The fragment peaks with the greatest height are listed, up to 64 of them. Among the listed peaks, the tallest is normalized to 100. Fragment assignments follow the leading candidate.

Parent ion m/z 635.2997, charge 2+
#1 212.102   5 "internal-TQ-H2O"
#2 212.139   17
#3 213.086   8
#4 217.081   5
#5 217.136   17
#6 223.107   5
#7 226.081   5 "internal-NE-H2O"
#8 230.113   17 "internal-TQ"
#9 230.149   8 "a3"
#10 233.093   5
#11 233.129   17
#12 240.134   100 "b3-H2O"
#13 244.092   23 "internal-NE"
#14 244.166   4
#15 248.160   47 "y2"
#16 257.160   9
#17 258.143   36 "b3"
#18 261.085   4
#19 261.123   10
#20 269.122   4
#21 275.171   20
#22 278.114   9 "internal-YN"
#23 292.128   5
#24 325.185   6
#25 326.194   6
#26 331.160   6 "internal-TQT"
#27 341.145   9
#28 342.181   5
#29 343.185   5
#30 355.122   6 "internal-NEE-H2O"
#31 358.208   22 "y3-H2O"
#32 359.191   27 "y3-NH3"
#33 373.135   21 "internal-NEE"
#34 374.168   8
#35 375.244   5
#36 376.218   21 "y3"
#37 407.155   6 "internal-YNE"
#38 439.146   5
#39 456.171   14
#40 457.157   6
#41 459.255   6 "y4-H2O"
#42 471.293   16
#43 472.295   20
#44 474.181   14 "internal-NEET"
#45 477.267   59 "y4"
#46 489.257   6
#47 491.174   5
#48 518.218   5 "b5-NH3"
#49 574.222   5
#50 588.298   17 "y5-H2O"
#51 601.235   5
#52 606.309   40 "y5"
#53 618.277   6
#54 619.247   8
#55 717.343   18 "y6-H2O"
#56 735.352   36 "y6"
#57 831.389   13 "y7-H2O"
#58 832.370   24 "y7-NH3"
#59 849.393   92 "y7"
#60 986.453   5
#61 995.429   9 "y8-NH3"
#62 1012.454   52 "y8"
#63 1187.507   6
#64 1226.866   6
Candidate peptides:
- GSLYNEETQTK (almost certain)
Modified residues: none; Elemental formula: C53H84N14O22; Monoisotopic mass: 1268.5885 Da; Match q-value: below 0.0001; Protein: 60S ribosomal protein L7 (LMXM_18_0230, E9ARG0); Species: Leishmania mexicana; Measured neutral mass: 1268.585 Da

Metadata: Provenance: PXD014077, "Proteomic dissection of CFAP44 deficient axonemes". The sample originates from Leishmania mexicana MHOM/GT/2001/U1103. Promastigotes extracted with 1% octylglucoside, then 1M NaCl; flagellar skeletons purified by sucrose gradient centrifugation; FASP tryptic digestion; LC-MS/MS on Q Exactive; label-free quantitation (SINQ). Sample details: strain: MHOM/GT/2001/U1103 Cas9 T7; material: flagellar skeletons (axonemes) of promastigotes; genotype: parental (Cas9 T7); extract: detergent- and salt-insoluble flagellar skeleton fraction. Cleaved with trypsin. Acquisition: HCD on Q Exactive.